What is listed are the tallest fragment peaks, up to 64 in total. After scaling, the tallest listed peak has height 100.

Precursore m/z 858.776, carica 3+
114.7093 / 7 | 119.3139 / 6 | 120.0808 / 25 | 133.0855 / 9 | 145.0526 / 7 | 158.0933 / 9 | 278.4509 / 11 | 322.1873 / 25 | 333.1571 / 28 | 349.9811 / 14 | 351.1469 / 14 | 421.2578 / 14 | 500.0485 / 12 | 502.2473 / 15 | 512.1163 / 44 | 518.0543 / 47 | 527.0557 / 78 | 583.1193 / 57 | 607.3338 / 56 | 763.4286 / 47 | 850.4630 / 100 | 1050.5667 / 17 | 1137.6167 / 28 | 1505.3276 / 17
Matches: {"NAFASVILFGTNNSSSISGVWVFR at M+1": "highly likely"}
Mods: none
Molecular formula: C118H177N31O34
Calculated monoisotopic mass: 2572.3074 Da
Explained intensity: 51%
Organism: Homo sapiens
Fragment matches:
114.7093 / 7 [?] | 119.3139 / 6 [?] | 120.0808 / 25 [Imm-F] | 133.0855 / 9 [?] | 145.0526 / 7 [?] | 158.0933 / 9 [a2] | 278.4509 / 11 [?] | 322.1873 / 25 [y2] | 333.1571 / 28 [b3] | 349.9811 / 14 [?] | 351.1469 / 14 [?] | 421.2578 / 14 [y3] | 500.0485 / 12 [?] | 502.2473 / 15 [?] | 512.1163 / 44 [?] | 518.0543 / 47 [?] | 527.0557 / 78 [?] | 583.1193 / 57 [?] | 607.3338 / 56 [y4] | 763.4286 / 47 [y6] | 850.4630 / 100 [y7] | 1050.5667 / 17 [y9] | 1137.6167 / 28 [y10] | 1505.3276 / 17 [?]

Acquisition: The analysed material came from Homo sapiens. Digestion was done with trypsin. Ions fragmented via HCD.